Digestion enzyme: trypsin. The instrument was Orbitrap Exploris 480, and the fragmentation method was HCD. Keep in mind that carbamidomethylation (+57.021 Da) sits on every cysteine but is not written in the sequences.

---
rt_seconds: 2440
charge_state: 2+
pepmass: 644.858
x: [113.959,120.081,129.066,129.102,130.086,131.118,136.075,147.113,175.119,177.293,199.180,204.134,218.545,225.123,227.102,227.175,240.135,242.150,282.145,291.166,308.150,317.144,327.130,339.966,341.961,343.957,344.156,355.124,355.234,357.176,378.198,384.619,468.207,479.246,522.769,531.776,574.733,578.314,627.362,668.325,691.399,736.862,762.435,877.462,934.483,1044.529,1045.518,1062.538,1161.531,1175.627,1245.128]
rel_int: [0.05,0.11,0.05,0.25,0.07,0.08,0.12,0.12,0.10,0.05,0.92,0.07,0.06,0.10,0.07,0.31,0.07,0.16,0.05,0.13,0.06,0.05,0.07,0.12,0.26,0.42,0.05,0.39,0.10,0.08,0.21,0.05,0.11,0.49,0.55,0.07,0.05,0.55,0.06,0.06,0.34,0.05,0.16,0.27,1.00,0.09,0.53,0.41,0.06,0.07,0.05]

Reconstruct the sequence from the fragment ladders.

The precursor ion (m/z 644.858, charge 2+) has a neutral mass of 1287.701 Da.

y series read C-terminus first; origin at water plus a proton (19.018):
y1 147.113: +128.095 = K
y2 204.134: +57.021 = G
y3 291.166: +87.032 = S
y4 378.198: +87.032 = S
y5 479.246: +101.048 = T
y6 578.314: +99.068 = V
y7 691.399: +113.085 = L/I
y8 762.435: +71.036 = A
y9 877.462: +115.027 = D
y10 934.483: +57.021 = G
y11 1062.538: +128.055 = Q
y12 1175.627: +113.089 = L/I
The gap from the last y ion to the whole peptide (MH+) is 113.08, which corresponds to L/I

b-ion ladder, read starting at the N-terminus, from a single proton (1.007):
b2 227.175: +226.168 = possibly L/I + L/I
b3 355.234: +128.059 = Q

For the matched peptide, ILQGDAIVTSSGK, the calculated mass is 1287.703 Da. Note that the steps do not separate L from I.

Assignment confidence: 99%
Fragment ions: 129.102 is y1-H2O; 130.086 is y1-NH3; 147.113 is y1; 199.180 is a2; 204.134 is y2; 227.175 is b2; 242.150 is int(LQ); 291.166 is y3; 355.234 is b3; 357.176 is int(GDAI); 378.198 is y4; 479.246 is y5; 522.769 is y11-H2O++; 531.776 is y11++; 578.314 is y6; 691.399 is y7; 762.435 is y8; 877.462 is y9; 934.483 is y10; 1044.529 is y11-H2O; 1045.518 is y11-NH3; 1062.538 is y11; 1175.627 is y12